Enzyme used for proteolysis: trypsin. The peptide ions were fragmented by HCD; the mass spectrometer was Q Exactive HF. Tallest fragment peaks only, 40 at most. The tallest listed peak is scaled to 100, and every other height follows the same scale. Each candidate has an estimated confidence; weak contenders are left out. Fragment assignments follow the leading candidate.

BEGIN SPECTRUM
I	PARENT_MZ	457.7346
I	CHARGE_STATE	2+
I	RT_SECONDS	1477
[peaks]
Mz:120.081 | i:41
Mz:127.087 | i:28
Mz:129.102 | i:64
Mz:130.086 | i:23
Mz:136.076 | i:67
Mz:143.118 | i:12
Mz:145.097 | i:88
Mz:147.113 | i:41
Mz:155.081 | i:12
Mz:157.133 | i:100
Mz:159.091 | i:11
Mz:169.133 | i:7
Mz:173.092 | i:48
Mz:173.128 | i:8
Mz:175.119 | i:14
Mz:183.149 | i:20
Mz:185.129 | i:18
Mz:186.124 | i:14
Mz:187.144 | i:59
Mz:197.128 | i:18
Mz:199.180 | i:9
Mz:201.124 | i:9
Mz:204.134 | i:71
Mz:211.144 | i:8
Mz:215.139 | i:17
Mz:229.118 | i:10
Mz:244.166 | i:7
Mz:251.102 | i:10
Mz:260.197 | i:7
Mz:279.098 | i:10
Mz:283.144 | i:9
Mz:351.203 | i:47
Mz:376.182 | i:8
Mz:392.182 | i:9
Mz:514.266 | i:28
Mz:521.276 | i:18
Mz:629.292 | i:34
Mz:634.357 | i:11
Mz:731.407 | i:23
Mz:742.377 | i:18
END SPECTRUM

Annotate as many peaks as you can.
[(120.081, "imm F"), (129.102, "y1-H2O"), (130.086, "y1-NH3"), (136.076, "imm Y"), (145.097, "a2"), (147.113, "y1"), (155.081, "b2-H2O"), (173.092, "b2"), (186.124, "y2-H2O"), (187.144, "internal TI-CO"), (197.128, "internal TI-H2O"), (201.124, "internal ID-CO"), (204.134, "y2"), (215.139, "internal TI"), (229.118, "internal ID"), (251.102, "internal DY-CO"), (279.098, "internal DY"), (351.203, "y3"), (392.182, "internal IDY"), (514.266, "y4"), (629.292, "y5"), (742.377, "y6")]

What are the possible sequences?
ATIDYFGK - 99%

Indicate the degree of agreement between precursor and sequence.
By calculation the m/z is 457.7345, which means an error of +0.1 ppm.

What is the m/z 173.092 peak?
The m/z 173.092 peak is b2, meaning the first 2 residues (AT), charge 1+.

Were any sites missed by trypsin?
Missed cleavages: none.

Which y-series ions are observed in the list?
y1, y2, y3, y4, y5 and y6.